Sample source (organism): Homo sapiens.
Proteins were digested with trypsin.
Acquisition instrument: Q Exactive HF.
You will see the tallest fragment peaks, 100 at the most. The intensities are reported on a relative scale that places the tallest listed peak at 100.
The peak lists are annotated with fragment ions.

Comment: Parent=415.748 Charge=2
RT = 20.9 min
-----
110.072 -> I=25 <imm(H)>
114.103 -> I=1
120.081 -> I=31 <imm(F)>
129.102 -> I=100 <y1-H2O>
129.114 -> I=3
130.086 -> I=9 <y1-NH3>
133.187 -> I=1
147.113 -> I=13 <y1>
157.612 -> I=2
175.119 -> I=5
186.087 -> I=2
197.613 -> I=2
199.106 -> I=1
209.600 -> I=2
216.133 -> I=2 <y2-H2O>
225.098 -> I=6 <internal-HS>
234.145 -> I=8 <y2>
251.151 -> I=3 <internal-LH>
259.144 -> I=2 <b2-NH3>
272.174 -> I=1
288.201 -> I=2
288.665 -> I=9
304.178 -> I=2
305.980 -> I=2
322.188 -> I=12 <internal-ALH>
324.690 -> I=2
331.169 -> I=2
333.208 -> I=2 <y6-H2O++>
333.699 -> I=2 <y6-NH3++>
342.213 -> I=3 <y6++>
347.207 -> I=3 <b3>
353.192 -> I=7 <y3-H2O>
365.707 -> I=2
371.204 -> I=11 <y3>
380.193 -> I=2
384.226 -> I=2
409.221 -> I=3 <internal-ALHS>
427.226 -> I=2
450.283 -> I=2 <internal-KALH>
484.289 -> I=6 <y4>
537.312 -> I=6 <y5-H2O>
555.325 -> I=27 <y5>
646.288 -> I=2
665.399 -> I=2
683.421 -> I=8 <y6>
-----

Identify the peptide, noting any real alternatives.
- FKALHSK, near certain

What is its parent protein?
Small ribosomal subunit protein mS27 (MRPS27, Q92552), residues 334 to 340.